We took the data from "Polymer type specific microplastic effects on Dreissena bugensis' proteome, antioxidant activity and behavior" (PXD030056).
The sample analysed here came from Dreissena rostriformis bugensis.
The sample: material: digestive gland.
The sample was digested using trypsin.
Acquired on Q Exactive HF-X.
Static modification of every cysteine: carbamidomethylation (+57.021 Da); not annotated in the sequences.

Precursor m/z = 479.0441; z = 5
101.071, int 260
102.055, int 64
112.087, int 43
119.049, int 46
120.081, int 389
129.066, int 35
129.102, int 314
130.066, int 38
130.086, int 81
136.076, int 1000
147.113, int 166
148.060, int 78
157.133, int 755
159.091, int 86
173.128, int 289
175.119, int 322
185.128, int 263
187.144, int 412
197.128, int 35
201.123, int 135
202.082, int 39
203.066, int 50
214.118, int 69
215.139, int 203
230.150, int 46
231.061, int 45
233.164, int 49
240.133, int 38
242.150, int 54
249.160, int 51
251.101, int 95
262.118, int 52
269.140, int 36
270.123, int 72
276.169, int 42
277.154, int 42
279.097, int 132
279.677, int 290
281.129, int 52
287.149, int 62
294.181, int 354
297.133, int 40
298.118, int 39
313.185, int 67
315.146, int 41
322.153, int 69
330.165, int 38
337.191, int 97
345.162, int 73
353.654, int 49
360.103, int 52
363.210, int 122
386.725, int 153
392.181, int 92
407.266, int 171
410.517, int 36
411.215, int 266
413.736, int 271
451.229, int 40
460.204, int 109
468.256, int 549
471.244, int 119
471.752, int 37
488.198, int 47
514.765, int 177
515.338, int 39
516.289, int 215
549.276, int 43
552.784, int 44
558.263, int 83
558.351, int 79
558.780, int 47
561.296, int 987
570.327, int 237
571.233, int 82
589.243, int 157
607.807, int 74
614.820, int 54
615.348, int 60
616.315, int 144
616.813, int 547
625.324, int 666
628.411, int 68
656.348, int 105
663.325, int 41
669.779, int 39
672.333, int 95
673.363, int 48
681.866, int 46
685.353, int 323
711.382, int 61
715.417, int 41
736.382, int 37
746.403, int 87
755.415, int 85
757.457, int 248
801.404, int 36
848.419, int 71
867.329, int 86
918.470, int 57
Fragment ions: 175.119 is y1 +R, 363.210 is y6^2, 413.736 is y7^2 +T, 471.244 is y8^2 +D, 514.765 is y9^2 +S, 614.820 is y11^2 +IS, 672.333 is y12^2 +D, 736.382 is y13^2 +K, 215.139 is b2 +TL, 549.276 is y10-H2O^2, 663.325 is y12-H2O^2, 197.128 is b2-H2O, 187.144 is a2, 102.055 is imm E, 112.087 is imm R-NH3, 120.081 is imm F
Likeliest peptide: TLFNSDIEKDISSDTSGHLRR
Probability: 90%
Mods: none | Molecular formula: C100H163N31O37 | Theoretical neutral mass: 2390.1826 Da | Precursor mass error: +0.6 ppm | Explained intensity: 17% | Cleavages seen: 9 of 20 | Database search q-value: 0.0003 | Source protein: Annexin (DPMN_098065, A0A9D4R6A9) | Position in protein: 140-160 | Observed mass: 2390.184 Da | Order not shown by the fragments: T1-L2, F3-E8, I11-S12, S16-R20